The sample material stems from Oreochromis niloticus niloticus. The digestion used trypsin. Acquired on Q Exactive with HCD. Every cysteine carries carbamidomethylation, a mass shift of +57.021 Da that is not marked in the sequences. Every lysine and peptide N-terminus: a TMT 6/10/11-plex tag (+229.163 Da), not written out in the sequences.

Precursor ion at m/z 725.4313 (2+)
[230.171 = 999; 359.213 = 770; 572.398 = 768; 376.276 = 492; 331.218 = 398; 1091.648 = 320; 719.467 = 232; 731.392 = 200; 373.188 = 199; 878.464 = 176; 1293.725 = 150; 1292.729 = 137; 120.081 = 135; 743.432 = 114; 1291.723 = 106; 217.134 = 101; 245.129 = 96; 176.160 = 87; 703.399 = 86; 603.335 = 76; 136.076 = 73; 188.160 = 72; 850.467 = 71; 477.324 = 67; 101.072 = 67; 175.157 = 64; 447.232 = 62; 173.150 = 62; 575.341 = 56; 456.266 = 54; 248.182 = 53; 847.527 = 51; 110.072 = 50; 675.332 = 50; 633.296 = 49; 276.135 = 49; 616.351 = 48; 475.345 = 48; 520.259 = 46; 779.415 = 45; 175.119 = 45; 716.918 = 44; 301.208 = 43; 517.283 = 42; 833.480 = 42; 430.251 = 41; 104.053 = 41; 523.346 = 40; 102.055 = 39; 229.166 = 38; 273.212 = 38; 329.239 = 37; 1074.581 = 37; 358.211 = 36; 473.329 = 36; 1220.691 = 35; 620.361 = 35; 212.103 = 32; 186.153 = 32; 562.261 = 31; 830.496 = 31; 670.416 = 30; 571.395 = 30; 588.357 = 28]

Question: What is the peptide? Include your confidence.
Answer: {"EPFQFPVK": "99%"}

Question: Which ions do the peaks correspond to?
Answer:
ion	m/z
y1	376.276
y2	475.345
y3	572.398
y4	719.467
y5	847.527
y7	1091.648
b1	359.213
b2	456.266
b3	603.335
b4	731.392
b5	878.464
b7	1074.581
y5-NH3	830.496
a1	331.218
a3	575.341
a4	703.399
a5	850.467
prec-NH3^2+	716.918
internal-PF-CO	217.134
internal-PF	245.129
internal-FQ	276.135
internal-PFQ	373.188
internal-PFQF	520.259
Q immonium	101.072
E immonium	102.055
F immonium	120.081
cleaved tag	230.171
Probable co-eluting peptide: AESVYFFK (2+), giving b2 430.251, b3 517.283, y2 523.346, b4 616.351, y3 670.416, b5 779.415, y4 833.480